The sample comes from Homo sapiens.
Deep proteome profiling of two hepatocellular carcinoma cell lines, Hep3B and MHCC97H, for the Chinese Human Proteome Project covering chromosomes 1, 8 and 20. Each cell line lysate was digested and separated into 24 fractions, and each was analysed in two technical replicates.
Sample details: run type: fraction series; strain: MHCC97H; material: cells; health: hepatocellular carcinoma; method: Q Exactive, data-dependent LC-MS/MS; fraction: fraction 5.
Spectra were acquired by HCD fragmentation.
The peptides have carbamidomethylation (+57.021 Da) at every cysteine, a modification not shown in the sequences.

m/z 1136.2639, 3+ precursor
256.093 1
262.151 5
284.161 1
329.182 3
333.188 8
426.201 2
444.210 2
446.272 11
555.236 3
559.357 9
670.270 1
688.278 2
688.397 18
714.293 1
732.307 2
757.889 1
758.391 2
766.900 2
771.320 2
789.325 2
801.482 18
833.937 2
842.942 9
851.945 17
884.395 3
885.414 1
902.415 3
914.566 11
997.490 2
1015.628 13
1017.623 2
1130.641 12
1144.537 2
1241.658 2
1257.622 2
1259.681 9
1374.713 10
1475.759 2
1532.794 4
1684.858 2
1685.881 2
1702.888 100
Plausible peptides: {"(ac)-TVLYDVQELRRAMKGAGTDEGCLIEILASR": "90%"}
PTMs: acetylation on the N-terminus | Chemical formula: C145H244N42O48S2 | Explained intensity: 27% | Order not shown by the fragments: T1-C22, S29-R30
Matched peaks: y2 (262.151) | y3 (333.188) | y4 (446.272) | y5 (559.357) | y6 (688.397) | y7 (801.482) | y8 (914.566) | b10-H2O (1241.658)